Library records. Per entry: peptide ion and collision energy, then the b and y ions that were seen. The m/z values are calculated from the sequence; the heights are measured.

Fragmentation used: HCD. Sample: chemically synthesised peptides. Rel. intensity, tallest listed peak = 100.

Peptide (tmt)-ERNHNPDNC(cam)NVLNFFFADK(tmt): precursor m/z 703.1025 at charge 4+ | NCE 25
355.208	11	y4++
376.276	25	y1
428.742	7	y5++
440.733	2	b5++
491.303	45	y2
494.223	16	b10+++
502.276	2	y6++
527.246	31	b11+++
546.773	3	b7++
562.340	79	y3
564.941	9	b12+++
602.955	60	b13+++
651.978	100	b14+++
683.810	3	b9++
701.001	14	b15+++
709.408	75	y4
740.831	19	b10++
750.023	4	b16+++
790.365	40	b11++
846.907	34	b12++
856.477	29	y5
903.929	59	b13++
977.463	59	b14++
1003.545	6	y6
1050.997	37	b15++
1092.538	2	b7
1117.588	11	y7
1230.672	2	y8

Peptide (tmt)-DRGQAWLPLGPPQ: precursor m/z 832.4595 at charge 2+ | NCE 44
147.076	20	y1
244.129	100	y2
341.182	46	y3
345.197	8	b1
398.203	6	y4
472.251	18	b6++
501.298	4	b2
528.793	10	b7++
558.320	3	b3
577.319	4	b8++
608.340	1	y6
662.372	1	b10++
686.378	3	b4
757.415	7	b5
943.495	7	b6
1056.579	3	b7
1323.737	1	b10

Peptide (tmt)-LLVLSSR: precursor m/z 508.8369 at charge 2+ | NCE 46
175.119	58	y1
262.151	8	y2
343.254	67	b1
349.183	9	y3
456.338	100	b2
462.267	12	y4
555.407	73	b3
561.336	10	y5
668.491	14	b4
674.420	16	y6
755.523	3	b5

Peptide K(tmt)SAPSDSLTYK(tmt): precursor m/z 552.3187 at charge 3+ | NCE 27
307.197	2	b4++
320.697	6	y3++
376.276	44	y1
408.227	3	b6++
420.755	3	y5++
445.297	5	b2
451.743	26	b7++
508.285	16	b8++
516.334	49	b3
539.339	68	y2
558.809	24	b9++
570.311	12	y8++
605.829	1	y9++
640.387	100	y3
700.419	4	b5
753.471	10	y4
815.446	8	b6
840.503	4	y5
902.478	11	b7
955.530	2	y6
1015.562	4	b8

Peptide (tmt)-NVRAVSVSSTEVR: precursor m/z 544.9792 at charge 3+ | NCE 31
175.119	22	y1
274.187	61	y2
300.195	8	b3++
335.714	1	b4++
344.213	3	b1
385.248	2	b5++
403.230	1	y3
428.764	4	b6++
443.282	3	b2
478.298	3	b7++
504.278	3	y4
517.777	1	y10++
521.814	4	b8++
565.330	5	b9++
591.310	5	y5
615.854	14	b10++
678.342	14	y6
680.375	100	b11++
729.909	13	b12++
777.410	6	y7
864.442	11	y8
963.511	2	y9
1034.548	4	y10
1230.700	1	b10
1359.743	1	b11

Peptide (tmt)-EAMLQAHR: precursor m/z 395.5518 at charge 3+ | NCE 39
156.593	4	y2++
175.119	33	y1
192.111	1	y3++
312.178	10	y2
359.213	42	b1
383.215	25	y3
430.250	100	b2
511.274	19	y4
561.290	48	b3
624.358	5	y5
674.374	5	b4

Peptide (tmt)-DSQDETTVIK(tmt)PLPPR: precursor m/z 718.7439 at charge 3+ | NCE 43
175.119	79	y1
272.172	25	y2
345.197	74	b1
369.224	100	y3
432.229	42	b2
468.813	8	y6++
482.309	14	y4
525.355	11	y7++
560.288	27	b3
574.889	6	y8++
579.361	86	y5
625.413	5	y9++
675.315	93	b4
675.937	4	y10++
740.458	6	y11++
788.435	25	b10++
804.357	36	b5
893.504	5	b12++
905.405	17	b6
936.619	15	y6
1006.453	25	b7
1049.703	12	y7
1105.521	12	b8
1148.772	5	y8
1218.605	8	b9
1249.819	5	y9
1350.867	4	y10

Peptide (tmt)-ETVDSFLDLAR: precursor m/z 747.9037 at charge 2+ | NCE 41
175.119	93	y1
246.156	13	y2
359.240	100	y3
460.260	31	b2
474.267	8	y4
559.329	18	b3
587.351	5	y5
674.356	60	b4
734.420	5	y6
761.388	49	b5
821.452	66	y7
908.456	31	b6
936.479	11	y8
1021.540	6	b7
1035.547	8	y9
1136.567	52	b8

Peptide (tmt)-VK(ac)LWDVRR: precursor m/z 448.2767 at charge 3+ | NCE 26
175.119	8	y1
215.648	100	y3++
250.176	4	b2++
273.161	1	y4++
329.239	2	b1
366.201	1	y5++
399.757	4	b4++
430.288	1	y3
499.344	7	b2
507.796	2	y7++
545.315	2	y4
584.856	8	b7++
612.428	9	b3
913.534	26	b5

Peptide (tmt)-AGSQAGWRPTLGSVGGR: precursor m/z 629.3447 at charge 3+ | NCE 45
159.092	70	W immonium
175.119	71	y1
232.140	8	y2
289.162	13	y3
301.207	21	b1
358.229	14	b2
388.230	9	y4
422.238	3	y9++
445.261	28	b3
475.262	7	y5
500.288	3	y10++
522.283	12	b8++
532.284	29	y6
573.319	47	b4
621.333	7	b10++
621.839	5	y12++
644.357	29	b5
645.368	30	y7
657.357	6	y13++
701.378	53	b6
706.386	10	b12++
721.387	3	y14++
746.416	18	y8
749.902	10	b13++
793.413	7	y16++
799.436	12	b14++
843.468	100	y9
856.458	7	b16++
887.457	10	b7
1241.659	3	b10

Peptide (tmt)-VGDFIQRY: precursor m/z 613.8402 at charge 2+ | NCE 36
182.081	7	y1
329.239	16	b1
338.182	5	y2
386.260	5	b2
466.241	5	y3
501.287	100	b3
523.303	12	b7++
579.325	4	y4
648.355	80	b4
726.393	71	y5
761.440	43	b5
841.420	4	y6
889.498	18	b6
898.442	28	y7

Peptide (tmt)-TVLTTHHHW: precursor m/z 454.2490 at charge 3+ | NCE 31
205.097	42	y1
308.641	8	y4++
331.218	25	b1
342.156	36	y2
430.286	100	b2
441.766	13	b6++
479.215	24	y3
510.295	19	b7++
543.370	59	b3
578.825	24	b8++
616.274	10	y4
644.418	26	b4
717.322	13	y5
745.466	32	b5
818.369	18	y6
882.525	42	b6